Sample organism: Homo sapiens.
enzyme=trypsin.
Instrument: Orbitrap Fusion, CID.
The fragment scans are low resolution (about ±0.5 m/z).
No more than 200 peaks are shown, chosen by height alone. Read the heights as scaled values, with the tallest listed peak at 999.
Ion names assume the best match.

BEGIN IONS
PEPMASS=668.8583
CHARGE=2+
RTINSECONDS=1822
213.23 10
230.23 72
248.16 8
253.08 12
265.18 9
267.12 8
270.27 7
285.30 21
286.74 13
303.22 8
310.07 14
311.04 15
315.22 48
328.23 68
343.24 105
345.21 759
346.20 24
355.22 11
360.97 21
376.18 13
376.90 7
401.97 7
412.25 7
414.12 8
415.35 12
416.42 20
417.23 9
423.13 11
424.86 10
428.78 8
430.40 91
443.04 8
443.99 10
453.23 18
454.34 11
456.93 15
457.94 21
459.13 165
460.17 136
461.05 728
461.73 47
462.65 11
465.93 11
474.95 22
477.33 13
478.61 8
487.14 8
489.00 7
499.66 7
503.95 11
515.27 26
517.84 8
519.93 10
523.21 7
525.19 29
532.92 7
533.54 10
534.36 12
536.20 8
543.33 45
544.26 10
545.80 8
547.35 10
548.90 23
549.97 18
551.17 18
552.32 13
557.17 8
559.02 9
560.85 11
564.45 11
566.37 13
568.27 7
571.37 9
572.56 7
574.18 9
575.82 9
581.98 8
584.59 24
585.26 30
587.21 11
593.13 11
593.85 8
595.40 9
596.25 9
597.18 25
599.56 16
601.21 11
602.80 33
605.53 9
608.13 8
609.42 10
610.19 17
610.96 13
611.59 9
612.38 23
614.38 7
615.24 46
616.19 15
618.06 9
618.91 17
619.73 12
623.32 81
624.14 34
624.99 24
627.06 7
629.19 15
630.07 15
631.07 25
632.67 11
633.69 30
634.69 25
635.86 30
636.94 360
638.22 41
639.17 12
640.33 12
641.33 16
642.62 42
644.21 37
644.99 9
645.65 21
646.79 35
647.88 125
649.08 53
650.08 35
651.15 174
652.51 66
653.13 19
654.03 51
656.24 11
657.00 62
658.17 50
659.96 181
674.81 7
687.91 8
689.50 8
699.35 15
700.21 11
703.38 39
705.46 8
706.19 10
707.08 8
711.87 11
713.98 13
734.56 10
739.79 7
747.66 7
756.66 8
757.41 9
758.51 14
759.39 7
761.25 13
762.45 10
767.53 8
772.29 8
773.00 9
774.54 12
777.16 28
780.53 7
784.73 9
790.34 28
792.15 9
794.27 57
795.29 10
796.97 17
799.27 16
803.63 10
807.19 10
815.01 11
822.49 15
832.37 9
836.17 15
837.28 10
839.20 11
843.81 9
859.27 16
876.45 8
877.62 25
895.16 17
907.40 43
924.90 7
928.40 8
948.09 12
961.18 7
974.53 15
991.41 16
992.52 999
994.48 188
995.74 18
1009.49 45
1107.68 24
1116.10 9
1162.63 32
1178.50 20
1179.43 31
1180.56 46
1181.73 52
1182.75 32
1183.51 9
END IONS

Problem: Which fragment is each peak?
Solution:
y2 +K(+42.01)R	345.21
y6	794.27
y7 +I	907.40
y8 +S	994.48
b1 +(+229.16)-I	343.24
b2 +S	430.40
b3 +I	543.33
b4 +C(+57.02)	703.38
b5 +S	790.34
b7 +SD	992.52
b8 +K(+42.01)	1162.63
y2-NH3	328.23
a1	315.22
a3	515.27
precursor-H2O^2	659.96
b3+i	544.26
y6+i	795.29

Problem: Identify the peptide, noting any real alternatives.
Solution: (+229.16)-ISIC(+57.02)SSDK(+42.01)R (99%)